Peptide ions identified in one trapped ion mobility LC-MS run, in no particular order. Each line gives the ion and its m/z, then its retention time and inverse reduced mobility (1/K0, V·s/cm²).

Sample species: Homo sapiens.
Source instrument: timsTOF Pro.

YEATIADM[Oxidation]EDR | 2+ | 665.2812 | 30.6 min | 0.974
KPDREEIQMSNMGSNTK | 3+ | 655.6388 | 25.6 min | 0.843
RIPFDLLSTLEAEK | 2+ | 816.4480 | 84.4 min | 1.086
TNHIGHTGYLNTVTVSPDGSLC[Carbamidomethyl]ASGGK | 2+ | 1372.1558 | 47.2 min | 1.340
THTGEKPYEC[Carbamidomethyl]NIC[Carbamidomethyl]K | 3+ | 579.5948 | 18.7 min | 0.851
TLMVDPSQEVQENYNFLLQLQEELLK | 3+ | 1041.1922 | 112.0 min | 1.067
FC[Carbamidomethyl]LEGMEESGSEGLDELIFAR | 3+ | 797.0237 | 99.1 min | 1.034
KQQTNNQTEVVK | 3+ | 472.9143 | 1.8 min | 0.767
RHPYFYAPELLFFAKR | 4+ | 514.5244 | 70.5 min | 0.842
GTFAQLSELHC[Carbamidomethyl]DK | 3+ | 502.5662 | 42.7 min | 0.813
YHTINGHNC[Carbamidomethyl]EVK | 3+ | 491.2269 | 14.0 min | 0.811
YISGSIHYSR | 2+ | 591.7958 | 27.0 min | 0.945
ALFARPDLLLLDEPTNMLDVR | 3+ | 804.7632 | 98.3 min | 0.965
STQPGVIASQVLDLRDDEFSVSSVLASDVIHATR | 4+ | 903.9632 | 101.8 min | 1.119
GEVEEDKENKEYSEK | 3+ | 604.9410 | 14.7 min | 0.856
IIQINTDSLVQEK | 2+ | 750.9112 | 58.5 min | 1.053
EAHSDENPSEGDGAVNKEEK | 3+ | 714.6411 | 16.6 min | 0.962
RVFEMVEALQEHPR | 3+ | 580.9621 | 49.7 min | 0.883
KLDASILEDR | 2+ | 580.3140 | 42.2 min | 0.924
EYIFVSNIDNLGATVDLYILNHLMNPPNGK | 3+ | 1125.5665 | 110.9 min | 1.289
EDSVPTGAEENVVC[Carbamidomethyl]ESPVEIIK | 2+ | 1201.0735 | 70.9 min | 1.344
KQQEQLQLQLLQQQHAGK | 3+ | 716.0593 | 41.5 min | 0.970
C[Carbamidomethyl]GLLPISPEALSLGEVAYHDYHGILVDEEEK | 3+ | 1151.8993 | 98.4 min | 1.184
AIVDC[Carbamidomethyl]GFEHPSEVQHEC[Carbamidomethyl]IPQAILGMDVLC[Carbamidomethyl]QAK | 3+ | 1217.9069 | 82.7 min | 1.177
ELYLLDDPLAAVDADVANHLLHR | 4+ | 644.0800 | 103.1 min | 0.895
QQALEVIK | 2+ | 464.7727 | 34.6 min | 0.865
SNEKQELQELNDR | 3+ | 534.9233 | 28.5 min | 0.792
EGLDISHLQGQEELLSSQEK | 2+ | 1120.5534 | 63.1 min | 1.239
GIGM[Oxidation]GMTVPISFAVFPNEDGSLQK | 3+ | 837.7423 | 91.5 min | 1.082
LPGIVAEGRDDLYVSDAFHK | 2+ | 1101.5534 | 62.6 min | 1.333
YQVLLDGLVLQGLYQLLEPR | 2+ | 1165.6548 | 114.3 min | 1.329
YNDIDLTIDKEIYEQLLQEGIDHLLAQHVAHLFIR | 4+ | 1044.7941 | 106.1 min | 1.188
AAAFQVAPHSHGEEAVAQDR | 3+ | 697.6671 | 30.5 min | 0.937